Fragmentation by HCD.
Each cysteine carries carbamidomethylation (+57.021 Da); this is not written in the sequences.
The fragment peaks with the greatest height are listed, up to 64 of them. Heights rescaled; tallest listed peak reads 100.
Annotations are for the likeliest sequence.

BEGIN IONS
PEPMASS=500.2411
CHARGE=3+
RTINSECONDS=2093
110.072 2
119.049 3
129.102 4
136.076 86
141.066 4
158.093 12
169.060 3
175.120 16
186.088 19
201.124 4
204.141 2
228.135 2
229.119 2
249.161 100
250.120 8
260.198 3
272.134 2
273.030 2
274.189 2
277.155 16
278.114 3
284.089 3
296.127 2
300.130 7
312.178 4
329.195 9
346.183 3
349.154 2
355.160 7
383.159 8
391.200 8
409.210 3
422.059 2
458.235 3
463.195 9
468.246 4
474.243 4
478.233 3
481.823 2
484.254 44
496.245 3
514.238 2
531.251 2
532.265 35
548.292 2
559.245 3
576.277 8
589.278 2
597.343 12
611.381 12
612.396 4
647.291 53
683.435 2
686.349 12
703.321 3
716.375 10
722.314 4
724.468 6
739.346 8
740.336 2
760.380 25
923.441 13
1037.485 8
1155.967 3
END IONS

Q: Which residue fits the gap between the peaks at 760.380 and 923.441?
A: Observed difference: 163.061. Matching residue: tyrosine (Y). Residue mass: 163.063.

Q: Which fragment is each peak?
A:
y1 +R	175.120
y2 +H	312.178
y4 +GY	532.265
y5 +D	647.291
y6 +I	760.380
y7 +Y	923.441
y8 +N	1037.485
b2 +YI	277.155
b3 +N	391.200
b5 +AN	576.277
b6 +Y	739.346
y1-NH3	158.093
b6-NH3	722.314
a2	249.161
internal NA	186.088
internal ID-CO	201.124
internal IN	228.135
internal ID	229.119
internal NY-CO	250.120
internal NY	278.114
internal NAN	300.130
internal ANY	349.154
internal NANY	463.195
imm(H)	110.072
imm(Y)	136.076

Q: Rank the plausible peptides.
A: YINANYIDGYHR - firm, 99%

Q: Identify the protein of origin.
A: Receptor-type tyrosine-protein phosphatase T (PTPRT, O14522), residues 942 to 953 (shared; other genes: 1).

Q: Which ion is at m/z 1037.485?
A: m/z 1037.485 is labelled y8, which refers to the last 8 residues (NYIDGYHR), charge 1+.